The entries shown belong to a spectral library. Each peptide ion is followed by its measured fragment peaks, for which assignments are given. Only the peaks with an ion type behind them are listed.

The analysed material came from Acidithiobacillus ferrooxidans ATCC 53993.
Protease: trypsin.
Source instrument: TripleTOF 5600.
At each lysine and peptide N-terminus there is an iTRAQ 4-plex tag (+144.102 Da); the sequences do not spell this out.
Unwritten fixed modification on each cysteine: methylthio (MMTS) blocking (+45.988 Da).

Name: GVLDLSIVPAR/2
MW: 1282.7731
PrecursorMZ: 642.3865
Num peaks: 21
145.110 310 whole tag
174.136 90 a1
175.120 127 y1
202.130 185 b1
273.205 283 a2
301.197 297 b2
326.181 327 y3-17
343.206 198 y3
386.292 79 a3
414.283 187 b3
442.274 145 y4
511.296 439 b4-18
529.308 999 b4
624.388 115 b5-18
711.412 147 b6-18
729.427 160 b6
755.477 582 y7
824.502 141 b7-18
870.500 380 y8
983.583 374 y9
1082.654 110 y10
Assignment confidence: very strong, 99%

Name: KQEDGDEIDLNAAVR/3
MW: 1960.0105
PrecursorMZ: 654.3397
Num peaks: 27
158.090 71 y1-17
175.120 188 y1
345.221 79 y3
386.211 96 b4-18^2+
389.315 72 a1
416.264 261 y4
472.246 107 b6-18^2+
513.273 142 y5-17
530.306 550 y5
545.371 79 b2
626.366 126 y6-17
643.386 663 y6
646.416 174 a3
674.409 150 b3
758.410 999 y7
789.432 460 b4
800.383 57 b12-17^2+
846.459 66 b5
871.498 301 y8
943.465 56 b6-18
961.488 398 b6
1000.537 253 y9
1062.525 131 a7
1090.531 295 b7
1172.592 263 y11
1287.627 58 y12
1318.636 286 b9
Assignment confidence: very strong, 99%

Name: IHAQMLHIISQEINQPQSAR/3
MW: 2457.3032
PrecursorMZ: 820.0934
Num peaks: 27
110.071 515 H immonium
145.108 145 whole tag
382.190 117 MLH internal
384.186 130 PQSA internal
395.254 150 b2
466.288 245 b3
541.272 190 y5-17
544.807 119 b8^2+
558.292 428 y5
566.349 157 a4
594.348 145 b4
686.350 205 y6
697.393 123 a5
725.382 999 b5
783.383 119 y7-17
800.403 443 y7
838.470 771 b6
913.486 390 y8
975.539 128 b7
1042.518 352 y9
1088.598 165 b8
1170.586 152 y10
1257.608 847 y11
1353.698 142 y12-17
1370.704 847 y12
1483.796 374 y13
1620.838 160 y14
Assignment confidence: very strong, 99%

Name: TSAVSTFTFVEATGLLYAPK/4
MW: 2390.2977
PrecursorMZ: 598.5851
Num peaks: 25
120.081 370 F immonium
136.076 165 Y immonium
145.109 88 whole tag
246.159 76 b1
291.215 441 y1
333.186 110 b2
376.229 135 a3
388.263 999 y2
404.224 416 b3
459.301 172 y3
475.300 113 a4
503.292 470 b4
572.312 235 b5-18
590.319 167 b5
622.362 104 y4
673.363 282 b6-18
691.369 138 b6
735.449 52 y5
820.431 87 b7-18
838.443 62 b7
921.480 342 b8-18
939.492 42 b8
1068.551 84 b9-18
1086.548 41 b9
1296.641 51 b11-18
Assignment confidence: very strong, 99%